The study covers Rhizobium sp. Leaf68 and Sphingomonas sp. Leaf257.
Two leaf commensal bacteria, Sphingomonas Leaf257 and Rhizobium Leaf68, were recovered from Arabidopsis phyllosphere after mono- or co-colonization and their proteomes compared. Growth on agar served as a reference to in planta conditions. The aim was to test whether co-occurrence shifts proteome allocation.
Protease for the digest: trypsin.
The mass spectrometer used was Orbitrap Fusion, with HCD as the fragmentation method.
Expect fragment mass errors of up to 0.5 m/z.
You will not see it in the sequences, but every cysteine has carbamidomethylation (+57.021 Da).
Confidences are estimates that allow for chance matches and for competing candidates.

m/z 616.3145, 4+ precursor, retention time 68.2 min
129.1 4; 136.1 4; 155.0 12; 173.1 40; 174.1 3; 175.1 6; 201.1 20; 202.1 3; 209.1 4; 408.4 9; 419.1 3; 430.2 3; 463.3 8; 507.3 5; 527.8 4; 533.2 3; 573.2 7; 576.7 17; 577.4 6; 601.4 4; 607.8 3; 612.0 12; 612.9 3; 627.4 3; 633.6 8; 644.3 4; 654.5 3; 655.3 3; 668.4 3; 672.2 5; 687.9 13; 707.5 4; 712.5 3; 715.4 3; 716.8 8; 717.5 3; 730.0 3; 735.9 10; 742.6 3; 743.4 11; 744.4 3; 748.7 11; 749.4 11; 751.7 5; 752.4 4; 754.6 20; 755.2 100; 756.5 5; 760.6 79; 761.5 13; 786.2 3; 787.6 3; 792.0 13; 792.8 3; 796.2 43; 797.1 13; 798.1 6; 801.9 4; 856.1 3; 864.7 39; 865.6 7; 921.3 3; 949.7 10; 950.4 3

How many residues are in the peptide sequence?
Length: 23 residues.

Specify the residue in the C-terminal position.
R (arginine).

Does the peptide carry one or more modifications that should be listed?
No.

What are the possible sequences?
AEGGSYGLHAPSLPAEALSWHRR - very high

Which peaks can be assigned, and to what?
175.1 -> y1 | 654.5 -> y4 | 668.4 -> y11 2+ | 760.6 -> y13 2+ | 796.2 -> y14 2+ | 864.7 -> y15 2+ | 576.7 -> y15 3+ | 949.7 -> y17 2+ | 633.6 -> y17 3+ | 687.9 -> y18 3+ | 735.9 -> y20 3+ | 755.2 -> y21 3+ | 201.1 -> b2 | 173.1 -> a2 | 136.1 -> Y immonium

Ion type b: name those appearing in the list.
b2.

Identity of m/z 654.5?
m/z 654.5 = y4; the last 4 residues (WHRR), charge 1+.

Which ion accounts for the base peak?
The peak at m/z 755.2 belongs to y21 3+, i.e. the last 21 residues (GGSYGLHAPSLPAEALSWHRR), charge 3+.

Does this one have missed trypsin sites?
1; cleavage was missed after R22.